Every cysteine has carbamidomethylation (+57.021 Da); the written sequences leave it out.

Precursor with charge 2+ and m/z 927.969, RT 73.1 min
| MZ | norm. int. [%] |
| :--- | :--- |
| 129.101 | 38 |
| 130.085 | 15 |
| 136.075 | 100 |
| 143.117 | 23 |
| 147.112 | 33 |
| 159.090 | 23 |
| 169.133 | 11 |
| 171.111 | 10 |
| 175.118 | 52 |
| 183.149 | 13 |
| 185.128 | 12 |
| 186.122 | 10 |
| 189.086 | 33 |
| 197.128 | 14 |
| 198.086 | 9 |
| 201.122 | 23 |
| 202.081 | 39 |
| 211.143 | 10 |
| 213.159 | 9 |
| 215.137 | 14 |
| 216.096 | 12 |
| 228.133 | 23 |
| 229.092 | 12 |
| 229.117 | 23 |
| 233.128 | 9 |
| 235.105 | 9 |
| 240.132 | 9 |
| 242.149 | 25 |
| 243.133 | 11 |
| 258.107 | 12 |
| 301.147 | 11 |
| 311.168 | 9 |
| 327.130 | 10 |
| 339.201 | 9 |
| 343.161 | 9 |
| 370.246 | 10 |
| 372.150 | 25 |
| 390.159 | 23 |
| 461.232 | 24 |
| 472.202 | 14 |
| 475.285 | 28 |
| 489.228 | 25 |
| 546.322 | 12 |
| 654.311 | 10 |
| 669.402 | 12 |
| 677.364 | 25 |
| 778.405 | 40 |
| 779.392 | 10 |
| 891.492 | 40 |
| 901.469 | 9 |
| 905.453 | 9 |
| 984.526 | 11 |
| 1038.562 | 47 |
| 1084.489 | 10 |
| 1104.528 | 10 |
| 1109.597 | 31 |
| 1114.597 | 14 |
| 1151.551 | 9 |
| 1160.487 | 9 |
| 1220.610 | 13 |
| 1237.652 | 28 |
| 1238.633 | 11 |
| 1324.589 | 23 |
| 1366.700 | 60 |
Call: TSSNVEQAFLTMASQIK, probability 0.99
Elemental formula: C79H131N21O28S | Monoisotopic mass: 1853.9193 Da | Share of listed intensity explained: 46% | Backbone bonds with an ion: 12 of 16 | Source protein: Uncharacterized protein (PTTT1_LOCUS22837, A0A8J9S6A1) | Precursor neutral mass: 1853.923 Da | Order not shown by the fragments: T1-S2, S3-N4, S14-I16
Interpreted peaks: y1-H2O 129.101 | y1-NH3 130.085 | y1 147.112 | b2 189.086 | b3-H2O 258.107 | internal SNV 301.147 | internal NVE 343.161 | y3-H2O 370.246 | b4-H2O 372.150 | b4 390.159 | a5 461.232 | b5-NH3 472.202 | y4 475.285 | b5 489.228 | y5 546.322 | y6 677.364 | y7 778.405 | y8 891.492 | y9 1038.562 | y10 1109.597 | y11 1237.652 | y12 1366.700

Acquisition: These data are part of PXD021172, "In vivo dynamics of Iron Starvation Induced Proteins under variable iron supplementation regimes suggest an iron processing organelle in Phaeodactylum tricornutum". Derived from Phaeodactylum tricornutum. Recorded for this sample: material: cells. Digestion of the proteins employed trypsin. Spectrometer: Q Exactive Plus.